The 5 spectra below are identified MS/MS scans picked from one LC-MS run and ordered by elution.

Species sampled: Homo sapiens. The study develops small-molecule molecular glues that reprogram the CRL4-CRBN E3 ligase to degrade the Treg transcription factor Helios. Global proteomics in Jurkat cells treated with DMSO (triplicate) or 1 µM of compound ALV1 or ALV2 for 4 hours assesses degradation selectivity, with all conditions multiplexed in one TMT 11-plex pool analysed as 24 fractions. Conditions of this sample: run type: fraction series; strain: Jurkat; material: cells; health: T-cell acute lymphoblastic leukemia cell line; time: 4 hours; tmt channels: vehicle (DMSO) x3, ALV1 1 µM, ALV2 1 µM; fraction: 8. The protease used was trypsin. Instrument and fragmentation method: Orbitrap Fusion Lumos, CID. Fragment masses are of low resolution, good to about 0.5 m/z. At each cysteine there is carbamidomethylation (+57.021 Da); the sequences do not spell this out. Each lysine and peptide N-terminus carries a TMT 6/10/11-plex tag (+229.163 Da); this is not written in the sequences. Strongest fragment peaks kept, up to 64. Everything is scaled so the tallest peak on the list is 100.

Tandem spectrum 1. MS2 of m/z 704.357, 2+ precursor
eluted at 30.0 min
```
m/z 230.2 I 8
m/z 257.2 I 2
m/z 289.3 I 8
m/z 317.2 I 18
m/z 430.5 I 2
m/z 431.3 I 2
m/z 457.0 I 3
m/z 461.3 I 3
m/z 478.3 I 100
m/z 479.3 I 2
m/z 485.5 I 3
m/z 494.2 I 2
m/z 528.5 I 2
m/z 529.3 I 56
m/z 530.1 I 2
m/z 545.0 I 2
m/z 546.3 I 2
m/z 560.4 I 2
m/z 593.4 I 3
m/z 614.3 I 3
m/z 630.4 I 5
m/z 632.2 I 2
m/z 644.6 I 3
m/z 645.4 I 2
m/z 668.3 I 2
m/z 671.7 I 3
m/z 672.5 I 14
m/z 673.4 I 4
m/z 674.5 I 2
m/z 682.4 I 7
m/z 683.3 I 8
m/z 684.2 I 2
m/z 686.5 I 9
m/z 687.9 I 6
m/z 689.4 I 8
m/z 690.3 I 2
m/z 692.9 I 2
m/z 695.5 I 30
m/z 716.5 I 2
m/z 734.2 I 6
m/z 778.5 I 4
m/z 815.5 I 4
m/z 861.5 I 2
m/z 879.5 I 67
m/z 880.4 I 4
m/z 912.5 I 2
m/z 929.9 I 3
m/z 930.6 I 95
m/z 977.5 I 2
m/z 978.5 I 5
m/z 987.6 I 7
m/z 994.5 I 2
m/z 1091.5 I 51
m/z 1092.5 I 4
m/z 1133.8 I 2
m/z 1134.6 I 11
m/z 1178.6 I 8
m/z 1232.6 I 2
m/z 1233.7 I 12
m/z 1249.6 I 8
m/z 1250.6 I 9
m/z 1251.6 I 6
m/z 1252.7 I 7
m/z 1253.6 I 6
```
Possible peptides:
* SPDTANDGFVR: 0.99
Fragment annotation:
```
m/z 230.2 I 8 ann n/a
m/z 257.2 I 2 ann y2-NH3
m/z 289.3 I 8 ann a1
m/z 317.2 I 18 ann b1
m/z 430.5 I 2 ann n/a
m/z 431.3 I 2 ann n/a
m/z 457.0 I 3 ann n/a
m/z 461.3 I 3 ann y4-NH3
m/z 478.3 I 100 ann y4
m/z 479.3 I 2 ann y4 isotope
m/z 485.5 I 3 ann n/a
m/z 494.2 I 2 ann n/a
m/z 528.5 I 2 ann n/a
m/z 529.3 I 56 ann b3
m/z 530.1 I 2 ann n/a
m/z 545.0 I 2 ann n/a
m/z 546.3 I 2 ann y10++
m/z 560.4 I 2 ann n/a
m/z 593.4 I 3 ann y5
m/z 614.3 I 3 ann n/a
m/z 630.4 I 5 ann b4
m/z 632.2 I 2 ann n/a
m/z 644.6 I 3 ann n/a
m/z 645.4 I 2 ann n/a
m/z 668.3 I 2 ann n/a
m/z 671.7 I 3 ann n/a
m/z 672.5 I 14 ann n/a
m/z 673.4 I 4 ann n/a
m/z 674.5 I 2 ann n/a
m/z 682.4 I 7 ann n/a
m/z 683.3 I 8 ann b5-H2O
m/z 684.2 I 2 ann b5-H2O isotope
m/z 686.5 I 9 ann n/a
m/z 687.9 I 6 ann n/a
m/z 689.4 I 8 ann y6-H2O
m/z 690.3 I 2 ann n/a
m/z 692.9 I 2 ann n/a
m/z 695.5 I 30 ann parent-H2O++
m/z 716.5 I 2 ann n/a
m/z 734.2 I 6 ann n/a
m/z 778.5 I 4 ann y7
m/z 815.5 I 4 ann b6
m/z 861.5 I 2 ann y8-H2O
m/z 879.5 I 67 ann y8
m/z 880.4 I 4 ann y8 isotope
m/z 912.5 I 2 ann b7-H2O
m/z 929.9 I 3 ann n/a
m/z 930.6 I 95 ann b7
m/z 977.5 I 2 ann n/a
m/z 978.5 I 5 ann n/a
m/z 987.6 I 7 ann b8
m/z 994.5 I 2 ann n/a
m/z 1091.5 I 51 ann y10
m/z 1092.5 I 4 ann y10 isotope
m/z 1133.8 I 2 ann n/a
m/z 1134.6 I 11 ann b9
m/z 1178.6 I 8 ann n/a
m/z 1232.6 I 2 ann n/a
m/z 1233.7 I 12 ann b10
m/z 1249.6 I 8 ann n/a
m/z 1250.6 I 9 ann n/a
m/z 1251.6 I 6 ann n/a
m/z 1252.7 I 7 ann n/a
m/z 1253.6 I 6 ann n/a
```

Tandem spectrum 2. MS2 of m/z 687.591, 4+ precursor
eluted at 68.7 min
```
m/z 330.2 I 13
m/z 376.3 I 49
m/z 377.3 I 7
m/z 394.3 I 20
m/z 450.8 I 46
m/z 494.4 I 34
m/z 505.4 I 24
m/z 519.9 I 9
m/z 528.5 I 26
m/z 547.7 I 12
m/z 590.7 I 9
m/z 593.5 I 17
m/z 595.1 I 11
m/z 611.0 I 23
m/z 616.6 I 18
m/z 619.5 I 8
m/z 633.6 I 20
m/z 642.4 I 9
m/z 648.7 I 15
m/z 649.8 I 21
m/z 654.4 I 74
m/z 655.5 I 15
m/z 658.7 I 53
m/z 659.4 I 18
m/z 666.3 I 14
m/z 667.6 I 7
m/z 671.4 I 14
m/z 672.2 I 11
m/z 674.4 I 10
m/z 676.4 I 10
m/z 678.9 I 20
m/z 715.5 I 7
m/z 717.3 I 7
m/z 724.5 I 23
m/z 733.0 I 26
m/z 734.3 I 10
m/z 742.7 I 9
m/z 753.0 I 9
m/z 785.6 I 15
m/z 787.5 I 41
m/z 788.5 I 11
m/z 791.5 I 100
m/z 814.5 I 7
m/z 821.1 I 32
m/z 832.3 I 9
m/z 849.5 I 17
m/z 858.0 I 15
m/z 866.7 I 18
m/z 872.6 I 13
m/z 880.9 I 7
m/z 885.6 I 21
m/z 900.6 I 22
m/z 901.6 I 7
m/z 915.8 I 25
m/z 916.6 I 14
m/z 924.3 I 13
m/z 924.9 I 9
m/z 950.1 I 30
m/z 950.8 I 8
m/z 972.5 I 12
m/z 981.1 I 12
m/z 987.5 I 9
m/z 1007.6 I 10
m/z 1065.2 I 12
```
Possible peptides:
* VQAMQISS(ph)EKEEDDNEK: 0.90
Fragment annotation:
```
m/z 330.2 I 13 ann n/a
m/z 376.3 I 49 ann y1
m/z 377.3 I 7 ann y1 isotope
m/z 394.3 I 20 ann n/a
m/z 450.8 I 46 ann b6++
m/z 494.4 I 34 ann b7++
m/z 505.4 I 24 ann y2
m/z 519.9 I 9 ann n/a
m/z 528.5 I 26 ann b3
m/z 547.7 I 12 ann n/a
m/z 590.7 I 9 ann n/a
m/z 593.5 I 17 ann b9-H3PO4++
m/z 595.1 I 11 ann n/a
m/z 611.0 I 23 ann n/a
m/z 616.6 I 18 ann n/a
m/z 619.5 I 8 ann y3
m/z 633.6 I 20 ann n/a
m/z 642.4 I 9 ann b4-NH3 or b9++
m/z 648.7 I 15 ann n/a
m/z 649.8 I 21 ann n/a
m/z 654.4 I 74 ann y12+++
m/z 655.5 I 15 ann n/a
m/z 658.7 I 53 ann n/a
m/z 659.4 I 18 ann b4
m/z 666.3 I 14 ann n/a
m/z 667.6 I 7 ann n/a
m/z 671.4 I 14 ann n/a
m/z 672.2 I 11 ann n/a
m/z 674.4 I 10 ann n/a
m/z 676.4 I 10 ann n/a
m/z 678.9 I 20 ann n/a
m/z 715.5 I 7 ann n/a
m/z 717.3 I 7 ann y4-NH3
m/z 724.5 I 23 ann n/a
m/z 733.0 I 26 ann y8++
m/z 734.3 I 10 ann y4
m/z 742.7 I 9 ann n/a
m/z 753.0 I 9 ann n/a
m/z 785.6 I 15 ann n/a
m/z 787.5 I 41 ann b5
m/z 788.5 I 11 ann b5 isotope
m/z 791.5 I 100 ann n/a
m/z 814.5 I 7 ann n/a
m/z 821.1 I 32 ann b10++
m/z 832.3 I 9 ann n/a
m/z 849.5 I 17 ann y5
m/z 858.0 I 15 ann n/a
m/z 866.7 I 18 ann n/a
m/z 872.6 I 13 ann n/a
m/z 880.9 I 7 ann y10++
m/z 885.6 I 21 ann b11++
m/z 900.6 I 22 ann b6
m/z 901.6 I 7 ann b6 isotope
m/z 915.8 I 25 ann n/a
m/z 916.6 I 14 ann n/a
m/z 924.3 I 13 ann n/a
m/z 924.9 I 9 ann n/a
m/z 950.1 I 30 ann b12++
m/z 950.8 I 8 ann n/a
m/z 972.5 I 12 ann n/a
m/z 981.1 I 12 ann y12++
m/z 987.5 I 9 ann b7
m/z 1007.6 I 10 ann b13++
m/z 1065.2 I 12 ann b14++
```

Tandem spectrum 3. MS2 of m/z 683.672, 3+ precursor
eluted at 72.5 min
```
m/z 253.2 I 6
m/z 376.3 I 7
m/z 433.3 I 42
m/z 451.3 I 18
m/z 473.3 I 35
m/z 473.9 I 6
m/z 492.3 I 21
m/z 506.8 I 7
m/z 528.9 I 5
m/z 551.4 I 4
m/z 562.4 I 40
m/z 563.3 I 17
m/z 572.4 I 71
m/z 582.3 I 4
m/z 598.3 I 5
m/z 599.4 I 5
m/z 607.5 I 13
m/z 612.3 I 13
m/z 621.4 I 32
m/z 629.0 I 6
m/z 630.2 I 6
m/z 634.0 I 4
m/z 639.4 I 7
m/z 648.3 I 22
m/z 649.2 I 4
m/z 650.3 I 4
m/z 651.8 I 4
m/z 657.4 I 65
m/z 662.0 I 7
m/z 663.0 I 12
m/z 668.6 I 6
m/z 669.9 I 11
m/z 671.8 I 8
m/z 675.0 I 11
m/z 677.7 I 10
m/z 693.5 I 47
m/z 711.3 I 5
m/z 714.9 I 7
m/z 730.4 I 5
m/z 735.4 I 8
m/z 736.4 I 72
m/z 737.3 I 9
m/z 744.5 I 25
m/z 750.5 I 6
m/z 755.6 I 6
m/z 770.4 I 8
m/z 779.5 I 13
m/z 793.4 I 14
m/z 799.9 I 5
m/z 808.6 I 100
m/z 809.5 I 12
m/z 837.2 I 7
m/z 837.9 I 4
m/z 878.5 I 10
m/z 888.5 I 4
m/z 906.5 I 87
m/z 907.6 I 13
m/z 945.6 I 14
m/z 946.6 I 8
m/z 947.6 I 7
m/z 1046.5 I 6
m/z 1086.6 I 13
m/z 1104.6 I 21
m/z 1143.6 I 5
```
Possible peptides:
* FDEN(deam)GLPTHDMEGK: 0.99
Fragment annotation:
```
m/z 253.2 I 6 ann n/a
m/z 376.3 I 7 ann y1
m/z 433.3 I 42 ann y2
m/z 451.3 I 18 ann n/a
m/z 473.3 I 35 ann y6++
m/z 473.9 I 6 ann n/a
m/z 492.3 I 21 ann b2
m/z 506.8 I 7 ann n/a
m/z 528.9 I 5 ann n/a
m/z 551.4 I 4 ann n/a
m/z 562.4 I 40 ann y3
m/z 563.3 I 17 ann y3 isotope
m/z 572.4 I 71 ann y8++
m/z 582.3 I 4 ann n/a
m/z 598.3 I 5 ann n/a
m/z 599.4 I 5 ann n/a
m/z 607.5 I 13 ann n/a
m/z 612.3 I 13 ann b9-H2O++
m/z 621.4 I 32 ann b3 or b9++
m/z 629.0 I 6 ann y9++
m/z 630.2 I 6 ann n/a
m/z 634.0 I 4 ann n/a
m/z 639.4 I 7 ann n/a
m/z 648.3 I 22 ann n/a
m/z 649.2 I 4 ann n/a
m/z 650.3 I 4 ann n/a
m/z 651.8 I 4 ann n/a
m/z 657.4 I 65 ann y10++
m/z 662.0 I 7 ann n/a
m/z 663.0 I 12 ann n/a
m/z 668.6 I 6 ann n/a
m/z 669.9 I 11 ann b10-H2O++
m/z 671.8 I 8 ann n/a
m/z 675.0 I 11 ann n/a
m/z 677.7 I 10 ann parent-H2O+++
m/z 693.5 I 47 ann y4
m/z 711.3 I 5 ann n/a
m/z 714.9 I 7 ann y11++
m/z 730.4 I 5 ann n/a
m/z 735.4 I 8 ann b11-H2O++
m/z 736.4 I 72 ann b4
m/z 737.3 I 9 ann b4 isotope
m/z 744.5 I 25 ann b11++
m/z 750.5 I 6 ann n/a
m/z 755.6 I 6 ann n/a
m/z 770.4 I 8 ann y12-H2O++
m/z 779.5 I 13 ann y12++
m/z 793.4 I 14 ann b5
m/z 799.9 I 5 ann b12-H2O++
m/z 808.6 I 100 ann y5 or b12++
m/z 809.5 I 12 ann n/a
m/z 837.2 I 7 ann n/a
m/z 837.9 I 4 ann n/a
m/z 878.5 I 10 ann a6
m/z 888.5 I 4 ann b6-H2O
m/z 906.5 I 87 ann b6
m/z 907.6 I 13 ann b6 isotope
m/z 945.6 I 14 ann y6
m/z 946.6 I 8 ann y6 isotope
m/z 947.6 I 7 ann n/a
m/z 1046.5 I 6 ann y7
m/z 1086.6 I 13 ann b8-H2O
m/z 1104.6 I 21 ann b8
m/z 1143.6 I 5 ann y8
```

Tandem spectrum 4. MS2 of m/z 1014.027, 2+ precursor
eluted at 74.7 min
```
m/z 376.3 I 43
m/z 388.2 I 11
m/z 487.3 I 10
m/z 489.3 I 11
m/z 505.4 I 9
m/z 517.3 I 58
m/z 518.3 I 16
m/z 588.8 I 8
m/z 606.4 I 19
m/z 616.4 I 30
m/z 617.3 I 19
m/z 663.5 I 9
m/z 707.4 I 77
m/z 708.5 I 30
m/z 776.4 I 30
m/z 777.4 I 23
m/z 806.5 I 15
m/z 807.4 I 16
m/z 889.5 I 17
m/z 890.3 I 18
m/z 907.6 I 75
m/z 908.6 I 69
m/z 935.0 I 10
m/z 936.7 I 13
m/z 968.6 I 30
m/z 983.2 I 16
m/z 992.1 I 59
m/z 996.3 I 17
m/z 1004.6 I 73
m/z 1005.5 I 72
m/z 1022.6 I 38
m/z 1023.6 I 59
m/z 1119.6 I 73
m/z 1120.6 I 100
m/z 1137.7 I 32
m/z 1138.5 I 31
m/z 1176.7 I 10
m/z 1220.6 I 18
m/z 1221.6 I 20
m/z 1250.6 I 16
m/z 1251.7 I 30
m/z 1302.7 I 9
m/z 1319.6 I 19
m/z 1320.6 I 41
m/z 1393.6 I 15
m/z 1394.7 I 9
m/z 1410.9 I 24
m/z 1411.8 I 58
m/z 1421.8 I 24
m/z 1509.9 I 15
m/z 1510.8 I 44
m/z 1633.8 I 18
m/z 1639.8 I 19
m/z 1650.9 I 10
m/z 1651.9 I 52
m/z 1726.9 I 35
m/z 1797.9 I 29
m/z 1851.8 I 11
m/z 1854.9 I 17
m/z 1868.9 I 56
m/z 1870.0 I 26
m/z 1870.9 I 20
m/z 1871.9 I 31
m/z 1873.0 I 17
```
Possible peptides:
* ASEVCLDDTVTTEK selected as M+1: 0.99
Fragment annotation:
```
m/z 376.3 I 43 ann y1
m/z 388.2 I 11 ann b2
m/z 487.3 I 10 ann y2-H2O
m/z 489.3 I 11 ann a3
m/z 505.4 I 9 ann y2
m/z 517.3 I 58 ann b3
m/z 518.3 I 16 ann b3 isotope
m/z 588.8 I 8 ann n/a
m/z 606.4 I 19 ann y3
m/z 616.4 I 30 ann b4
m/z 617.3 I 19 ann n/a
m/z 663.5 I 9 ann n/a
m/z 707.4 I 77 ann y4
m/z 708.5 I 30 ann y4 isotope
m/z 776.4 I 30 ann b5
m/z 777.4 I 23 ann n/a
m/z 806.5 I 15 ann y5
m/z 807.4 I 16 ann n/a
m/z 889.5 I 17 ann b6
m/z 890.3 I 18 ann n/a
m/z 907.6 I 75 ann y6
m/z 908.6 I 69 ann n/a
m/z 935.0 I 10 ann n/a
m/z 936.7 I 13 ann n/a
m/z 968.6 I 30 ann n/a
m/z 983.2 I 16 ann n/a
m/z 992.1 I 59 ann n/a
m/z 996.3 I 17 ann n/a
m/z 1004.6 I 73 ann parent-H2O++
m/z 1005.5 I 72 ann n/a
m/z 1022.6 I 38 ann y7
m/z 1023.6 I 59 ann n/a
m/z 1119.6 I 73 ann b8
m/z 1120.6 I 100 ann y8-NH3
m/z 1137.7 I 32 ann y8
m/z 1138.5 I 31 ann n/a
m/z 1176.7 I 10 ann n/a
m/z 1220.6 I 18 ann b9
m/z 1221.6 I 20 ann n/a
m/z 1250.6 I 16 ann y9
m/z 1251.7 I 30 ann n/a
m/z 1302.7 I 9 ann n/a
m/z 1319.6 I 19 ann b10
m/z 1320.6 I 41 ann n/a
m/z 1393.6 I 15 ann y10-NH3
m/z 1394.7 I 9 ann y10-NH3 isotope
m/z 1410.9 I 24 ann y10
m/z 1411.8 I 58 ann n/a
m/z 1421.8 I 24 ann n/a
m/z 1509.9 I 15 ann y11
m/z 1510.8 I 44 ann n/a
m/z 1633.8 I 18 ann n/a
m/z 1639.8 I 19 ann n/a
m/z 1650.9 I 10 ann b13
m/z 1651.9 I 52 ann n/a
m/z 1726.9 I 35 ann n/a
m/z 1797.9 I 29 ann n/a
m/z 1851.8 I 11 ann n/a
m/z 1854.9 I 17 ann n/a
m/z 1868.9 I 56 ann n/a
m/z 1870.0 I 26 ann n/a
m/z 1870.9 I 20 ann n/a
m/z 1871.9 I 31 ann n/a
m/z 1873.0 I 17 ann n/a
```

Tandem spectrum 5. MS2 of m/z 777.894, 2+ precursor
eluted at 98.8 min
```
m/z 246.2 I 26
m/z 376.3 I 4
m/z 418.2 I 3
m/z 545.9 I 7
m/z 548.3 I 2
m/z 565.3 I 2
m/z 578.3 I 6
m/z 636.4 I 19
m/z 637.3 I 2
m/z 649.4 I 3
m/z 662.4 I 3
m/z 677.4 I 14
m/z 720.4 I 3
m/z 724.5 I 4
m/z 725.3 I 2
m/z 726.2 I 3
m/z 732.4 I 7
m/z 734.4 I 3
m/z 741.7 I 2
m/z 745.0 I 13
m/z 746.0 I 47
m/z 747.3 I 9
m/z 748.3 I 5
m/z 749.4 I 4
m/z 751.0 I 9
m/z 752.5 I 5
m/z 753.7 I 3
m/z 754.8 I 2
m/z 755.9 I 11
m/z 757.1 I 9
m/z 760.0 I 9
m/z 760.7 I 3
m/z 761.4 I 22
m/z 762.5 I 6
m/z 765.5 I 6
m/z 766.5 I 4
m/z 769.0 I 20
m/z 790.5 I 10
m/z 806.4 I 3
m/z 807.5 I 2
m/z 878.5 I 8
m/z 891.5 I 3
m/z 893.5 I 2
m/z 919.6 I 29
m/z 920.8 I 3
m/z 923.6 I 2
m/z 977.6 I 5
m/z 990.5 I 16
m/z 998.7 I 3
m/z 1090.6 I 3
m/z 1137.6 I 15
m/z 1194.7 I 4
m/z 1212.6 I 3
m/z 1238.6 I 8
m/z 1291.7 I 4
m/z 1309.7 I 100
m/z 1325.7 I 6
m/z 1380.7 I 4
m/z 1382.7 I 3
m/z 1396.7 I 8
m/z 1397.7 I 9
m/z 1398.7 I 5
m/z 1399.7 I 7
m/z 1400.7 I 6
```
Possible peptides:
* STCVLEAFGN(deam)AR: 0.99
Fragment annotation:
```
m/z 246.2 I 26 ann y2
m/z 376.3 I 4 ann n/a
m/z 418.2 I 3 ann n/a
m/z 545.9 I 7 ann n/a
m/z 548.3 I 2 ann y5-NH3
m/z 565.3 I 2 ann y5
m/z 578.3 I 6 ann b3
m/z 636.4 I 19 ann y6
m/z 637.3 I 2 ann y6 isotope
m/z 649.4 I 3 ann a4
m/z 662.4 I 3 ann n/a
m/z 677.4 I 14 ann b4
m/z 720.4 I 3 ann n/a
m/z 724.5 I 4 ann n/a
m/z 725.3 I 2 ann n/a
m/z 726.2 I 3 ann n/a
m/z 732.4 I 7 ann n/a
m/z 734.4 I 3 ann n/a
m/z 741.7 I 2 ann n/a
m/z 745.0 I 13 ann n/a
m/z 746.0 I 47 ann n/a
m/z 747.3 I 9 ann y7-H2O
m/z 748.3 I 5 ann n/a
m/z 749.4 I 4 ann n/a
m/z 751.0 I 9 ann n/a
m/z 752.5 I 5 ann n/a
m/z 753.7 I 3 ann n/a
m/z 754.8 I 2 ann n/a
m/z 755.9 I 11 ann n/a
m/z 757.1 I 9 ann n/a
m/z 760.0 I 9 ann n/a
m/z 760.7 I 3 ann n/a
m/z 761.4 I 22 ann n/a
m/z 762.5 I 6 ann n/a
m/z 765.5 I 6 ann y7
m/z 766.5 I 4 ann y7 isotope
m/z 769.0 I 20 ann parent-H2O++
m/z 790.5 I 10 ann b5
m/z 806.4 I 3 ann n/a
m/z 807.5 I 2 ann n/a
m/z 878.5 I 8 ann y8
m/z 891.5 I 3 ann a6
m/z 893.5 I 2 ann n/a
m/z 919.6 I 29 ann b6
m/z 920.8 I 3 ann n/a
m/z 923.6 I 2 ann n/a
m/z 977.6 I 5 ann y9
m/z 990.5 I 16 ann b7
m/z 998.7 I 3 ann n/a
m/z 1090.6 I 3 ann n/a
m/z 1137.6 I 15 ann y10
m/z 1194.7 I 4 ann b9
m/z 1212.6 I 3 ann n/a
m/z 1238.6 I 8 ann y11
m/z 1291.7 I 4 ann b10-H2O
m/z 1309.7 I 100 ann b10
m/z 1325.7 I 6 ann n/a
m/z 1380.7 I 4 ann b11
m/z 1382.7 I 3 ann n/a
m/z 1396.7 I 8 ann n/a
m/z 1397.7 I 9 ann n/a
m/z 1398.7 I 5 ann n/a
m/z 1399.7 I 7 ann n/a
m/z 1400.7 I 6 ann n/a
```